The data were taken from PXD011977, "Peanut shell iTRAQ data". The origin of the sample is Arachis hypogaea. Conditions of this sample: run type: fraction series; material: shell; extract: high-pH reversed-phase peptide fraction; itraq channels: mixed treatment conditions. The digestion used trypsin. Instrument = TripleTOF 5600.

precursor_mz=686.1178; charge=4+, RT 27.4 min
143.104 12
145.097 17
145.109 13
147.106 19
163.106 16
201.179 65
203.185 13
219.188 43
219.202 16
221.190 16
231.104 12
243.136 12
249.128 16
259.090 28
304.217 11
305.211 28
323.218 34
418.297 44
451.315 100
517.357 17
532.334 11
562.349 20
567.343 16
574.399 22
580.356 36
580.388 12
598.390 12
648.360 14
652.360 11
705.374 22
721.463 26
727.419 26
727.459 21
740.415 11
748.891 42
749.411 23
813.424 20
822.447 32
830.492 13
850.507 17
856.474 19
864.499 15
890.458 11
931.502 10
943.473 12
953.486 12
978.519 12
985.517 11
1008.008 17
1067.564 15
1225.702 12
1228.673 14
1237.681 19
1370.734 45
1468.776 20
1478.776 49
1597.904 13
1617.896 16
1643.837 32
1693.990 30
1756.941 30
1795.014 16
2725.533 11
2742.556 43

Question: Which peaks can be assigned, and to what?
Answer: 451.315 y1 +K(+304.21), 580.356 y2 +E, 727.419 y3 +F, 856.474 y4 +E, 985.517 y5 +E, 648.360 b6++, 705.374 b8++ +GG, 748.891 b9++ +S, 1643.837 b10 +F, 1756.941 b11 +L, 943.473 b12++ +E, 1008.008 b13++ +E, 562.349 y2-H2O, 1478.776 b9-H2O, 813.424 b10-H2O++, 305.211 whole tag

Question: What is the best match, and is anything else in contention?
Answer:
1. (+304.21)-K(+304.21)NEEEGGGSFLEEFEK(+304.21) [99%]

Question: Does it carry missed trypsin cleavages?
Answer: 1, on the C-terminal side of K1.